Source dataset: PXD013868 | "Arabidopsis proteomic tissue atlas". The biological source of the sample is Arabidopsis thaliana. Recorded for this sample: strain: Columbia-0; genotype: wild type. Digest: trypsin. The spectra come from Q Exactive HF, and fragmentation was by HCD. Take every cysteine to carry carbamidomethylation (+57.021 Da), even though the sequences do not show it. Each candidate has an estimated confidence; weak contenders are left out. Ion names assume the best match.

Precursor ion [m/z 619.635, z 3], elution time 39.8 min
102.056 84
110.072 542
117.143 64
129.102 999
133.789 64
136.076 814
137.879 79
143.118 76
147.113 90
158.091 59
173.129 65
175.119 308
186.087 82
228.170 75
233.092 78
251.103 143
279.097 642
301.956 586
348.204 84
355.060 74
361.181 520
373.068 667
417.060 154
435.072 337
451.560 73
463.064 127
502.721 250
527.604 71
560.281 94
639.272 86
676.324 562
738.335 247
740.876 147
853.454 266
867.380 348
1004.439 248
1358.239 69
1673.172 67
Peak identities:
imm E: 102.056
imm H: 110.072
imm Y: 136.076
y1-NH3: 158.091
y1: 175.119
internal-VK: 228.170
a2: 251.103
b2: 279.097
internal-PIH: 348.204
y3: 361.181
y8^2: 502.721
b9^2: 560.281
y5: 639.272
y11^2: 676.324
y6: 738.335
b7: 853.454
y7: 867.380
y8: 1004.439
Top candidate: YDVKPIHHEVYDGER (confidence 99%)
Mods: none
Chemical formula: C83H121N23O26
Intensity explained: 58%
Neutral mass: 1855.883 Da
Specificity: one end was not made by the enzyme